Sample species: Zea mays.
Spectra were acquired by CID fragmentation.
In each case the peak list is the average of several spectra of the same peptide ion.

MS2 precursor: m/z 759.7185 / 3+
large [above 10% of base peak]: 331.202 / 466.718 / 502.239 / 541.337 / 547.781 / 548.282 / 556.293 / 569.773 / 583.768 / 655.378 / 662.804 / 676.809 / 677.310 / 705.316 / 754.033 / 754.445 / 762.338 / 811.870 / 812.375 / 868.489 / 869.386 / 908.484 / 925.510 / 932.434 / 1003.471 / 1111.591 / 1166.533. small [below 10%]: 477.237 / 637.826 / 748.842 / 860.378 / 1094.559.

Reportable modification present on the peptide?
None to report.

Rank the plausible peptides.
PLEHPQTEAYWGNVNPIGVR [99%]

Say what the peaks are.
331.202 (y3), 541.337 (y5), 655.378 (y6), 754.445 (y7), 868.489 (y8), 925.510 (y9), 1111.591 (y10), 556.293 (y10++), 637.826 (y11++), 477.237 (b4), 932.434 (b8), 466.718 (b8++), 1003.471 (b9), 502.239 (b9++), 1166.533 (b10), 583.768 (b10++), 676.809 (b11++), 705.316 (b12++), 762.338 (b13++), 811.870 (b14++), 908.484 (y9-NH3), 1094.559 (y10-NH3), 547.781 (y10-NH3++), 860.378 (b15-NH3++), 754.033 (precursor-NH3+++), 548.282 (y10-NH3++ iso1), 677.310 (b11++ iso1), 812.375 (b14++ iso1)